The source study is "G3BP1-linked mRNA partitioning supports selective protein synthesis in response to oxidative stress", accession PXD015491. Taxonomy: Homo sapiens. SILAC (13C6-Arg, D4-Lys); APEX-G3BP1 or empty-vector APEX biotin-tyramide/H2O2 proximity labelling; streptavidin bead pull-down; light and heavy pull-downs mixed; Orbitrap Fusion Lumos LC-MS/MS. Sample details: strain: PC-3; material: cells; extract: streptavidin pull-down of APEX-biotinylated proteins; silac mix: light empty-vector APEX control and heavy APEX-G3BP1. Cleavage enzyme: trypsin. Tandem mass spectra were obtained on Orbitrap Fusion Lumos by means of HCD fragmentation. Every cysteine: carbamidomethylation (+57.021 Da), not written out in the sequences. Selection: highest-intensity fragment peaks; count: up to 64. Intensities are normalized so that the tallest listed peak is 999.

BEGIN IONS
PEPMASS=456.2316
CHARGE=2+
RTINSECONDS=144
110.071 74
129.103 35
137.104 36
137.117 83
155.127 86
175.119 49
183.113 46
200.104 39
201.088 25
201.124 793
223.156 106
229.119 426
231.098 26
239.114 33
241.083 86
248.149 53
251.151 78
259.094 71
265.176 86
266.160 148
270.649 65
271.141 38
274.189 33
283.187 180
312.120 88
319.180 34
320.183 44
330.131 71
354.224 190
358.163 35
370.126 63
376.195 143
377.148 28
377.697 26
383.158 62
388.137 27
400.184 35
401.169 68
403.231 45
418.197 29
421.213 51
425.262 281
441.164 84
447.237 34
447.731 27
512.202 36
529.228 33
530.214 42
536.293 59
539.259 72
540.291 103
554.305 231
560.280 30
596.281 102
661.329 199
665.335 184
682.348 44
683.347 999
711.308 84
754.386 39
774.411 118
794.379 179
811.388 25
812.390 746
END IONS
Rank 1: VEEEAAQK(+8)
Probability correct: 0.99
PTMs: a heavy SILAC label on K8
Formula: C31[13C]6H62N8[15N]2O16
Theoretical neutral mass: 910.4487 Da
Cleavages seen: 7 of 7
Organism: Homo sapiens
Precursor neutral mass: 910.449 Da
Peak assignments:
m/z 137.117: y1-H2O+
m/z 155.127: y1+
m/z 200.104: int(AQ)
m/z 201.088: int(EA)
m/z 201.124: a2+
m/z 229.119: b2+
m/z 231.098: int(EE-CO)
m/z 241.083: int(EE-H2O)
m/z 259.094: int(EE)
m/z 265.176: y2-H2O+
m/z 266.160: y2-NH3+
m/z 271.141: int(AAQ)
m/z 283.187: y2+
m/z 312.120: int(EEA-H2O)
m/z 330.131: int(EEA)
m/z 354.224: y3+
m/z 358.163: b3+
m/z 370.126: int(EEE-H2O)
m/z 388.137: int(EEE)
m/z 400.184: int(EAAQ)
m/z 401.169: int(EEAA)
m/z 425.262: y4+
m/z 536.293: y5-H2O+
m/z 554.305: y5+
m/z 665.335: y6-H2O+
m/z 683.347: y6+
m/z 794.379: y7-H2O+
m/z 812.390: y7+